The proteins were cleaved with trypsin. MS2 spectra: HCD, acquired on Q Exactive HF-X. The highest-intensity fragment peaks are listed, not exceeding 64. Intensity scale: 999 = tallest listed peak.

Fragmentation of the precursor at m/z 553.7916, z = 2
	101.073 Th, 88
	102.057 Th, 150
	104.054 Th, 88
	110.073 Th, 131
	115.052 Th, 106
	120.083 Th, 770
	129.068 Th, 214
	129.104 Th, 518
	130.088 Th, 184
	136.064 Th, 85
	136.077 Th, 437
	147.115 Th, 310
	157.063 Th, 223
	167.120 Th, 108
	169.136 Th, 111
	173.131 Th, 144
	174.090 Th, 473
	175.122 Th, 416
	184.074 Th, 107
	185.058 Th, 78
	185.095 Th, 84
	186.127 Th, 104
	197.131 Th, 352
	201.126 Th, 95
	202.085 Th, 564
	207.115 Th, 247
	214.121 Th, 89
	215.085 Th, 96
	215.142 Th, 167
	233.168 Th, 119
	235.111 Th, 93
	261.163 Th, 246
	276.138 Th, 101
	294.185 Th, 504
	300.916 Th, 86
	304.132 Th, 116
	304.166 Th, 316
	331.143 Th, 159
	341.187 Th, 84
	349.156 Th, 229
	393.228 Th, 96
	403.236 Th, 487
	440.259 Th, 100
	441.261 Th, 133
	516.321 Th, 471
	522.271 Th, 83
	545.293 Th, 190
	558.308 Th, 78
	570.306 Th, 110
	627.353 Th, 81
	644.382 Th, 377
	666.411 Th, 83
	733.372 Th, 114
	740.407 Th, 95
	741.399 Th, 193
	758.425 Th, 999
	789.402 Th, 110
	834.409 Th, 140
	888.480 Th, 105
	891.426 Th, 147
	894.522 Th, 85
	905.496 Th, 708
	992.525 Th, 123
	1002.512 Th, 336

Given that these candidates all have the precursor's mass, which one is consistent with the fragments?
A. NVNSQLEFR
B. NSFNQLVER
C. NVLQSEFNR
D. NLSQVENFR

Selected: B, NSFNQLVER. b and y ions with a match: 3 for A, 10 for B, 3 for C and 2 for D.

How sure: very high, 99%
Labelled peaks: 101.073: imm Q, 102.057: imm E, 120.083: imm F, 174.090: a2, 175.122: y1, 184.074: b2-18, 185.058: b2-17, 202.085: b2, 207.115: internal SF-28, 235.111: internal SF, 304.166: y2, 331.143: b3-18, 349.156: b3, 403.236: y3, 516.321: y4, 627.353: y5-17, 644.382: y5, 741.399: y6-17, 758.425: y6, 905.496: y7, 992.525: y8